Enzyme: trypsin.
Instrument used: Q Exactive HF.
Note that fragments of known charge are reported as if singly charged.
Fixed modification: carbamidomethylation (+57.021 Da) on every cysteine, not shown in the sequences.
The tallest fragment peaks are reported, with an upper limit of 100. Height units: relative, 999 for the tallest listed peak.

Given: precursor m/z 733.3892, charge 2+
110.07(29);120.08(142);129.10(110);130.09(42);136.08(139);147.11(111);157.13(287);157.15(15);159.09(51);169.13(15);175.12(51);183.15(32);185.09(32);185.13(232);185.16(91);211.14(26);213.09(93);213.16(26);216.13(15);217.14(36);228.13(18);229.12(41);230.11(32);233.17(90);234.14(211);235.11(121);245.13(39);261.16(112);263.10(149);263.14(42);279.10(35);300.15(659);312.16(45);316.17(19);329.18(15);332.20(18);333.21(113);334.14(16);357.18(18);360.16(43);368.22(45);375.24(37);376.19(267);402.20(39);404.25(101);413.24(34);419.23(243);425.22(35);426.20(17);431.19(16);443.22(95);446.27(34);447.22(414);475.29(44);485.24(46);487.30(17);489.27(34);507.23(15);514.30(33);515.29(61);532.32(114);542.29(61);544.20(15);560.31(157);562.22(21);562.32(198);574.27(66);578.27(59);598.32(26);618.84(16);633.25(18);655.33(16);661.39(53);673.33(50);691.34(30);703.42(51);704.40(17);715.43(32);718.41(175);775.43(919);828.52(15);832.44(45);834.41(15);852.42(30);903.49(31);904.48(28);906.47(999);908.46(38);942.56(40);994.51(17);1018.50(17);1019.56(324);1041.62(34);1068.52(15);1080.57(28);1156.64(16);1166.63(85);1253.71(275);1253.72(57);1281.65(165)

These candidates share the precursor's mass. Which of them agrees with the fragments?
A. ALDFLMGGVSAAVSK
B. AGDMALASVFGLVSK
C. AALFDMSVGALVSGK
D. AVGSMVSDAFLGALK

Option A, ALDFLMGGVSAAVSK.

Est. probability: 0.99
Fragment annotation:
ion	m/z
immonium F	120.08
y1-H2O+	129.10
y1-NH3+	130.09
y1+	147.11
a2+	157.13
b2+	185.13
y2-H2O+	216.13
int(LM-CO)	217.14
int(LD)	229.12
int(SAA)	230.11
int(FL-CO)	233.17
y2+	234.14
int(DF-CO)	235.11
int(LM)	245.13
int(FL)	261.16
int(DF)	263.10
b3+	300.15
int(VSAA)	329.18
y3+	333.21
int(LDF)	376.19
y4+	404.25
a4+	419.23
b4+	447.22
y5+	475.29
int(LDFL)	489.27
int(DFLM)	507.23
a5+	532.32
b5-H2O+	542.29
b5+	560.31
y6+	562.32
y7+	661.39
b6-H2O+	673.33
b6+	691.34
y8+	718.41
y9+	775.43
y10+	906.47
y11+	1019.56
y12+	1166.63
y13+	1281.65